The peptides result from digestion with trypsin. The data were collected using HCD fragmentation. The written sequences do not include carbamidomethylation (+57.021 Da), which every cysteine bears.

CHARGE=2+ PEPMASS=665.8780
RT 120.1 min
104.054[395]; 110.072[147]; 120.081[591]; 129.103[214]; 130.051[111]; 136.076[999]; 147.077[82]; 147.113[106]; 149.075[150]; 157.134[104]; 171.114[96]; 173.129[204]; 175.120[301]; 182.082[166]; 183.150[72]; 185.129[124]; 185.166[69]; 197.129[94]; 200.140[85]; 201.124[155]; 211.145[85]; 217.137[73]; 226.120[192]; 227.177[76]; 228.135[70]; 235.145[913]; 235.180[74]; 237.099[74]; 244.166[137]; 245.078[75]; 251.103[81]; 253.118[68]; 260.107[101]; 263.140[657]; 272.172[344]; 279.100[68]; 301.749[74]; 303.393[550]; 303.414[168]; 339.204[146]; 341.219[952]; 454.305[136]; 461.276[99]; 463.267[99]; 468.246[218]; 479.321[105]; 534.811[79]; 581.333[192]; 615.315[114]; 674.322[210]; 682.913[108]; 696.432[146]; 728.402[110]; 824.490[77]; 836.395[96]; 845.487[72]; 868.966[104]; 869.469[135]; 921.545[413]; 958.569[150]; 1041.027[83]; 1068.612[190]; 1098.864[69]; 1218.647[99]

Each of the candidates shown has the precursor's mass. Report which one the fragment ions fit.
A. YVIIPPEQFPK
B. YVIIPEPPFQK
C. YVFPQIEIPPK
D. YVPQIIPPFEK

(C)
Series b and y, matched ions: 5 for A, 4 for B, 11 for C and 4 for D.

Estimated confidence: 99%
Labelled peaks: 120.081 [imm. F], 129.103 [y1-H2O], 136.076 [imm. Y], 147.113 [y1], 183.150 [int IP-CO], 211.145 [int IP], 226.120 [int PQ], 235.145 [a2], 244.166 [y2], 263.140 [b2], 339.204 [int PQI], 341.219 [y3], 454.305 [y4], 461.276 [y8 2+], 468.246 [int PQIE], 534.811 [y9 2+], 581.333 [int PQIEI], 696.432 [y6], 824.490 [y7], 921.545 [y8], 1068.612 [y9]